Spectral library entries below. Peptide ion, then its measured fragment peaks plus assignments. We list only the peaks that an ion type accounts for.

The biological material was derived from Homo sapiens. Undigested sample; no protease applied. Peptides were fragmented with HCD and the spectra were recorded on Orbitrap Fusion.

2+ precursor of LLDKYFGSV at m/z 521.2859
84.081 <17> imm(K-NH3)
86.096 <100> imm(L/I)
118.086 <20> y1
120.081 <9> imm(F)
136.076 <8> imm(Y)
145.061 <3> int. GS
187.108 <3> y2-H2O
199.181 <47> a2
205.119 <12> y2
227.176 <28> b2
244.129 <9> y3-H2O
262.140 <5> y3
283.144 <4> int. YF-CO
311.139 <4> int. YF
342.203 <4> b3
407.193 <7> int. DKY
409.210 <3> y4
462.745 <3> b8^2
512.280 <11> p-H2O^2
554.262 <6> y5-H2O
572.273 <3> y5
615.350 <3> b5-H2O
633.361 <3> b5
700.367 <5> y6
780.429 <7> b6
797.380 <6> y7-H2O
815.394 <76> y7
837.451 <8> b7
906.473 <3> b8-H2O
910.462 <2> y8-H2O
924.483 <13> b8
928.477 <15> y8
How sure: 0.99

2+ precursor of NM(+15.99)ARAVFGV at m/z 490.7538
87.055 <7> a1
118.086 <52> y1
120.080 <100> imm(F)
143.118 <16> int. AV-CO
157.097 <9> y2-H2O
171.112 <7> int. AV
175.108 <63> y2
177.102 <5> int. FG-CO
198.088 <6> b2-CH4SO
205.097 <12> int. FG
262.086 <21> b2
322.176 <30> y3
330.167 <7> b6^2
403.703 <17> b7^2
425.226 <10> b4-CH4SO
432.214 <14> b8^2
481.747 <11> p-H2O^2
496.263 <4> b5-CH4SO
532.267 <8> a5
560.263 <14> b5
595.333 <10> b6-CH4SO
631.336 <21> a6
642.305 <4> b6-NH3
648.386 <6> y6
659.330 <65> b6
719.421 <42> y7
742.402 <11> b7-CH4SO
778.399 <8> a7
789.373 <7> b7-NH3
799.424 <7> b8-CH4SO
806.399 <48> b7
863.420 <31> b8
How sure: 0.99

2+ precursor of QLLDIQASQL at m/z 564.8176
84.045 <21> imm(Q-NH3)
86.097 <100> imm(L/I)
101.071 <19> a1
132.103 <15> y1
214.156 <7> a2
242.152 <21> b2
243.136 <16> y2-NH3
260.162 <8> y2
330.168 <6> y3-NH3
347.195 <9> y3
357.180 <8> int. DIQ
418.234 <7> y4
452.254 <13> b4-H2O
453.238 <9> b4-NH3
470.265 <12> b4
546.293 <10> y5
555.816 <7> p-H2O^2
583.350 <14> b5
693.398 <6> b6-H2O
711.410 <18> b6
782.447 <19> b7
869.479 <9> b8
997.539 <7> b9
How sure: 0.99